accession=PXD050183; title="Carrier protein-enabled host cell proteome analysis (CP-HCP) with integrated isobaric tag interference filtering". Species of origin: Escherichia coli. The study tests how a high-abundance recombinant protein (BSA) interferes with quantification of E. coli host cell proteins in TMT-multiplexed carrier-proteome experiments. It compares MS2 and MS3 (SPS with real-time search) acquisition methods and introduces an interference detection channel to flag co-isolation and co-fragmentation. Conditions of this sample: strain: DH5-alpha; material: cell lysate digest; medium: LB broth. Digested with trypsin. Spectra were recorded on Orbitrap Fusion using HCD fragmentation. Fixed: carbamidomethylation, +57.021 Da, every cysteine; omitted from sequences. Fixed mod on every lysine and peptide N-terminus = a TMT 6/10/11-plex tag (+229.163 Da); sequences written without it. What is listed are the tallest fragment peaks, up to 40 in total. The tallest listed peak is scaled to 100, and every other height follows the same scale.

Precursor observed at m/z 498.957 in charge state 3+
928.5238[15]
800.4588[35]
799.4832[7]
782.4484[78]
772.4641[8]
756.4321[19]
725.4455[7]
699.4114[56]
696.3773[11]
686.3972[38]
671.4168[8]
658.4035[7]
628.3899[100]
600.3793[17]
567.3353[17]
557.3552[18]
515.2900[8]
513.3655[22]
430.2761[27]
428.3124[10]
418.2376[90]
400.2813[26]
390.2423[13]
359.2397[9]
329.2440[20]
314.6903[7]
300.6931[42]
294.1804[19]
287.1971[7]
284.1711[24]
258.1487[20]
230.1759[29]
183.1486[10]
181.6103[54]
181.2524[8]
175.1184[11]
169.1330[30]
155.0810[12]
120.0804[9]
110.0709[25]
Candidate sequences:
* VVEELEHALAR, probability 99%
PTMs: only the fixed ones
Monoisotopic mass: 1493.8405 Da
Intensity explained: 25%
From protein: 3-oxoacyl-[acyl-carrier-protein] synthase 1 (fabB, P0A953)
Residues: 239-249
Termini: one end was not made by the enzyme
Annotation: {"175.1184": "y1", "359.2397": "y3", "430.2761": "y4", "567.3353": "y5", "284.1711": "y5^2+", "696.3773": "y6", "329.2440": "b1", "428.3124": "b2", "557.3552": "b3", "686.3972": "b4", "799.4832": "b5", "928.5238": "b6", "658.4035": "a4", "110.0709": "imm H"}